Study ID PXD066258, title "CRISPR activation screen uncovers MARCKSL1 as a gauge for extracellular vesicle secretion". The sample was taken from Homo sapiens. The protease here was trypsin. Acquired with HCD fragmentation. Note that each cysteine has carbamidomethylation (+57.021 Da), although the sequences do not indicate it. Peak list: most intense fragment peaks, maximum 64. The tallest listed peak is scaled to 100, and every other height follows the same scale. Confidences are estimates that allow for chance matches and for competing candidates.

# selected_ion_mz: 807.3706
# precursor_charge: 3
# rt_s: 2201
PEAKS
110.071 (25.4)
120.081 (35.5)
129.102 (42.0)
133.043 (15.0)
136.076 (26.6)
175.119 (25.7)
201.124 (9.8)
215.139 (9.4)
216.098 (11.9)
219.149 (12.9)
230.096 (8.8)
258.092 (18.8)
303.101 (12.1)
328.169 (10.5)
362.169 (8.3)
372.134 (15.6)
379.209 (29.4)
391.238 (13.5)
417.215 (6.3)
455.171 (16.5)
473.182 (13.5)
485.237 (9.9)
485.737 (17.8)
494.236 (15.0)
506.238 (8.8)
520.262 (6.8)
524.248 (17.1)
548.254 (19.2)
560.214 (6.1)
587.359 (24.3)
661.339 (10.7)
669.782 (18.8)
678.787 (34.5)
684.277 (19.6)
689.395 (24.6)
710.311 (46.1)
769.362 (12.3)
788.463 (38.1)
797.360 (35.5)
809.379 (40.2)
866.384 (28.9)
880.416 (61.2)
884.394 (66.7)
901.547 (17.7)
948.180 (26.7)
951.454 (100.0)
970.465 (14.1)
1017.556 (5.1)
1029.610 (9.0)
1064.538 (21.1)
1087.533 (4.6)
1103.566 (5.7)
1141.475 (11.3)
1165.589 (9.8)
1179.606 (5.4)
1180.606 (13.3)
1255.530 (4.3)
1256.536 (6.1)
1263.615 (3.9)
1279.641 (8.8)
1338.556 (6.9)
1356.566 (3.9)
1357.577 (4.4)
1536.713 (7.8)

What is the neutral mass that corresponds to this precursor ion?
Result 2419.090 Da; calc: (m/z − 1.00728) × 3.

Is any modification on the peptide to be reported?
No reportable modification.

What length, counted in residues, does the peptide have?
22 amino acid residues.

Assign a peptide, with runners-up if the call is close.
HGESICLSPCNTLAAVTDDFGR, probability 99%

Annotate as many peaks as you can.
175.119 [y1], 379.209 [y3], 494.236 [y4], 710.311 [y6], 809.379 [y7], 880.416 [y8], 951.454 [y9], 1064.538 [y10], 1165.589 [y11], 1536.713 [y14], 524.248 [b5], 684.277 [b6], 797.360 [b7], 884.394 [b8], 1141.475 [b10], 1255.530 [b11], 1356.566 [b12], 678.787 [b12^2], 506.238 [b5-H2O], 866.384 [b8-H2O], 1338.556 [b12-H2O], 669.782 [b12-H2O^2], 769.362 [a7], 201.124 [int SI], 215.139 [int TL], 216.098 [int NT], 230.096 [int PC-CO], 258.092 [int PC], 372.134 [int PCN], 473.182 [int PCNT], 110.071 [imm(H)], 120.081 [imm(F)], 133.043 [imm(C(cam))], 1256.536 [b11 M+1], 1357.577 [b12 M+1]